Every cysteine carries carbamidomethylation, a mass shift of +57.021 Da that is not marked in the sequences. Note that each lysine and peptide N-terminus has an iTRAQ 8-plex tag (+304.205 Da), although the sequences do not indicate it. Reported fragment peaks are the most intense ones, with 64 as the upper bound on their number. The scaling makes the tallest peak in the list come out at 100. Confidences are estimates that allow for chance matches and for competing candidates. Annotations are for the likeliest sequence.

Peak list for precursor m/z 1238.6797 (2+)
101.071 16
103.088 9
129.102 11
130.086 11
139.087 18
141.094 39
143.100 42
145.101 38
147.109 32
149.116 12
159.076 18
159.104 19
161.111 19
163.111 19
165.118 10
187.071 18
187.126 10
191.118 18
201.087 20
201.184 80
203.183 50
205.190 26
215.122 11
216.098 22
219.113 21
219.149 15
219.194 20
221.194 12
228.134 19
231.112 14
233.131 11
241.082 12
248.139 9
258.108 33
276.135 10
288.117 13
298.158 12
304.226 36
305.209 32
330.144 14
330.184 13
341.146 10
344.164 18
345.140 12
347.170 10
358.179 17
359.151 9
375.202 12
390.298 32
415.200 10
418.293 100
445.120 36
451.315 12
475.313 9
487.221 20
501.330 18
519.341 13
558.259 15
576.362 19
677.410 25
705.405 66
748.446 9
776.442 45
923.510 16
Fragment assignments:
101.071 → Q immonium
258.108 → internal GEA
288.117 → internal TGE
305.209 → cleaved tag
345.140 → internal SQE
347.170 → internal QFA
359.151 → internal TGEA
375.202 → internal FVQ
390.298 → a(1)
418.293 → b(1)
451.315 → y(1)
501.330 → b(2)-18
519.341 → b(2)
576.362 → b(3)
677.410 → a(4)
705.405 → b(4)
748.446 → a(5)
776.442 → b(5)
923.510 → b(6)
Call: ITGEAFVQFASQELAEK
P(correct): 0.90
Lower-ranked matches: none
Mods: only the fixed ones
Theoretical neutral mass: 2475.3471 Da
Precursor error: -0.9 ppm
Share of listed intensity explained: 35%
Bond coverage: 7 of 16
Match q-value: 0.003

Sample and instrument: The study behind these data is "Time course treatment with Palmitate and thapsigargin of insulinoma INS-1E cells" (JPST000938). Taxonomy: Rattus rattus. Recorded for this sample: material: INS-1E insulinoma cells; strain: INS-1E. The enzyme used for digestion was trypsin. Note that the data were acquired on LTQ Orbitrap Velos with HCD fragmentation.